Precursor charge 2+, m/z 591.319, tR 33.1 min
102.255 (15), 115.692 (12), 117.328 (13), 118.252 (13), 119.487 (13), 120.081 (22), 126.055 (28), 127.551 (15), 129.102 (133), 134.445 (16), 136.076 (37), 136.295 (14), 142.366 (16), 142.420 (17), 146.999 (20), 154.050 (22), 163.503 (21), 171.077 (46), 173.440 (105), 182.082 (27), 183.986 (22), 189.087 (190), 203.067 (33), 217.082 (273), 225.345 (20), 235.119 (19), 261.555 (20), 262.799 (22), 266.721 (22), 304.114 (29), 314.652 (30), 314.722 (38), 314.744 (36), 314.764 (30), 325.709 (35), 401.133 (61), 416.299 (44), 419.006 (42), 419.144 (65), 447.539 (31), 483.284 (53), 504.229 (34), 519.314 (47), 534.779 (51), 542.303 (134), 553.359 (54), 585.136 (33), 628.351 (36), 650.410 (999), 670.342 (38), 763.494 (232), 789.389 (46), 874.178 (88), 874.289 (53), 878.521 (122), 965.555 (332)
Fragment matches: 189.087 [a2]; 203.067 [SD internal]; 217.082 [b2]; 235.119 [PH internal]; 304.114 [b3]; 325.709 [y5^2]; 401.133 [b4-H2O]; 416.299 [y3]; 419.144 [b4]; 483.284 [y8^2]; 519.314 [PHRK internal]; 553.359 [y4]; 650.410 [y5]; 763.494 [y6]; 878.521 [y7]; 965.555 [y8]
Possible sequences:
- SESDLPHRKL (0.99)
Modified residues: none
Cleavages seen: 6 of 9
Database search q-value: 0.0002

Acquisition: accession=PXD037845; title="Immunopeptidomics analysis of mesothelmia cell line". Organism(s): Homo sapiens. The peptides were analyzed without enzymatic digestion. Tandem mass spectra were obtained on Orbitrap Fusion.